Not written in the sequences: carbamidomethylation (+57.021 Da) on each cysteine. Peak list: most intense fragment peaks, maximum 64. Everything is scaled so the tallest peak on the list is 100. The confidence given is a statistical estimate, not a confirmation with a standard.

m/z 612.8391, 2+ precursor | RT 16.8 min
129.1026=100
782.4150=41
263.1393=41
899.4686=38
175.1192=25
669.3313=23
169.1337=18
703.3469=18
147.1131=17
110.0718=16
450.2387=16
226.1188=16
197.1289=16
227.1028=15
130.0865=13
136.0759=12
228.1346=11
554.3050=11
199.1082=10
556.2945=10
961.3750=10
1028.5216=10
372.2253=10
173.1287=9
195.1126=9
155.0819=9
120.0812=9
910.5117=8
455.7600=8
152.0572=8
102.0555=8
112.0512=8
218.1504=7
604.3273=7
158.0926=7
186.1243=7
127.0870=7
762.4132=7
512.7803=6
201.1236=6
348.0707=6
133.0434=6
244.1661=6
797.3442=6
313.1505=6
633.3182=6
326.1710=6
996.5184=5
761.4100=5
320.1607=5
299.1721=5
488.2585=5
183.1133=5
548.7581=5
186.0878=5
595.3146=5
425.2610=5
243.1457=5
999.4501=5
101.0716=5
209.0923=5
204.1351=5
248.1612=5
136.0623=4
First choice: LSNKLDELHR 0.99
Monoisotopic mass: 1223.6622 Da
Error: +1.2 ppm
Matched intensity: 26%
Bonds covered: 8 of 9
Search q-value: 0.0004
From protein: Vinculin (LOC116293823, A0A6P8HPZ5)
Protein positions: 465-474
Neutral mass: 1223.664 Da
Fragment matches:
102.0555 → immonium E
110.0718 → immonium H
158.0926 → y1-NH3
173.1287 → a2
175.1192 → y1
183.1133 → b2-H2O
201.1236 → b2
425.2610 → y3
455.7600 → y7 2+
512.7803 → y8 2+
554.3050 → y4
556.2945 → y9 2+
604.3273 → p-NH3 2+
669.3313 → y5
782.4150 → y6
910.5117 → y7

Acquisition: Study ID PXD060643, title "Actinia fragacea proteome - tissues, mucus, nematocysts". The analysed material came from Actinia fragacea. Sample details: extract: SDT buffer protein extract, trypsin digest. Digest: trypsin. MS instrument: Q Exactive HF | fragmentation: HCD.